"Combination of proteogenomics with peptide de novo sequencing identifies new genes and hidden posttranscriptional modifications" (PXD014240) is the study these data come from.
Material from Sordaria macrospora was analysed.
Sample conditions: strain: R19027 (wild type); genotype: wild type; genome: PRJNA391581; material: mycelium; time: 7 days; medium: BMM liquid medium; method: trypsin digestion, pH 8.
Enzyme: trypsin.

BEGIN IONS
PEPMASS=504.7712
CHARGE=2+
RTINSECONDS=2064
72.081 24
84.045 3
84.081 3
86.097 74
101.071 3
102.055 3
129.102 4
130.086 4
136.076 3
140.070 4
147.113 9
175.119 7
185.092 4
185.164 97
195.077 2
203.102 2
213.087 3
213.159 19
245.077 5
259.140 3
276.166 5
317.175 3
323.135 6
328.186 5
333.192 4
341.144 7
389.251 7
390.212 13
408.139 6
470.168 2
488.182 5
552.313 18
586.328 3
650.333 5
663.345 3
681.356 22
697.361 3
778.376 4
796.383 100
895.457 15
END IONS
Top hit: LVDEYLTR
Confidence in the match: 0.99
PTMs: none | Molecular formula: C45H73N11O15 | Theoretical neutral mass: 1007.5288 Da | Intensity explained: 83% | Backbone bonds with an ion: 7 of 7 | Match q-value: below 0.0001 | From protein: Adenosine deaminase domain-containing protein (SMACR_07113, A0A8S8ZWW9) | Residues: 380-387 | Precursor neutral mass: 1007.528 Da | Order taken from the database: none
Annotated peaks:
* 72.08 = V immonium
* 84.05 = E-H2O immonium
* 86.10 = L/I immonium
* 102.06 = E immonium
* 136.08 = Y immonium
* 175.12 = y1
* 185.16 = a2
* 213.16 = b2
* 245.08 = int. DE
* 259.14 = y2-NH3
* 276.17 = y2
* 328.19 = b3
* 389.25 = y3
* 408.14 = int. DEY
* 552.31 = y4
* 663.35 = y5-H2O
* 681.36 = y5
* 778.38 = y6-H2O
* 796.38 = y6
* 895.46 = y7